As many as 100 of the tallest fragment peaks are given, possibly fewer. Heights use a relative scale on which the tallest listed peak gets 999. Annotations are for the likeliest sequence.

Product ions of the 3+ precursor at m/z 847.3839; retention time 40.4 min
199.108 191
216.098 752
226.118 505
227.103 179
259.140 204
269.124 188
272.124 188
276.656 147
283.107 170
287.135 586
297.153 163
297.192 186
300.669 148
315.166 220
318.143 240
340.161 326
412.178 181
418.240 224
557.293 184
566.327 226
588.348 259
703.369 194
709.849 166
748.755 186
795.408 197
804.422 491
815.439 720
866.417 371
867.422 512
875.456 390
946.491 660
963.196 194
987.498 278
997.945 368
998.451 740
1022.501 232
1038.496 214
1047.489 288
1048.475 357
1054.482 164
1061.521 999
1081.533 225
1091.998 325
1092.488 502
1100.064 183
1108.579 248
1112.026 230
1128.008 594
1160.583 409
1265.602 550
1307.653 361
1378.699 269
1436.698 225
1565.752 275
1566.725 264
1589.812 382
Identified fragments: 418.240 (y(3) +KDR); 588.348 (y(5) +AV); 703.369 (y(6) +D); 804.422 (y(7) +T); 875.456 (y(8) +A); 946.491 (y(9) +A); 1061.521 (y(10) +D); 1160.583 (y(11) +V); 1307.653 (y(12) +F); 1436.698 (y(13) +E); 1565.752 (y(14) +E); 997.945 (y(18)++); 1048.475 (y(19)++ +T); 1091.998 (y(20)++ +S); 216.098 (b(3) +TGG); 287.135 (b(4) +A); 709.849 (y(13)-H2O++); 269.124 (b(4)-H2O); 340.161 (b(5)-H2O); 259.140 (a(4)); 998.451 (y(18)++ isotope)
Proposed peptide: TGGAASTGNEEEEFVDAATDAVKDR
Confidence: 0.99
Mods: none
Theoretical neutral mass: 2539.1310 Da
Backbone bonds with an ion: 16 of 24
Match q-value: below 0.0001
From protein: Putative oxysterol-binding protein (CTHT_0014900, G0S1U9)
Position in protein: 540-564
Order taken from the database: T1-G3, G8-E11, A21-V22, K23-R25

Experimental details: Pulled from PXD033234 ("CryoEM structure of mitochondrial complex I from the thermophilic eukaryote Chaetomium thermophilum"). Species sampled: Thermochaetoides thermophila. Sample details: material: purified mitochondrial complex I. Enzyme: trypsin. The measurements used Orbitrap Fusion Lumos as the mass spectrometer and HCD for fragmentation.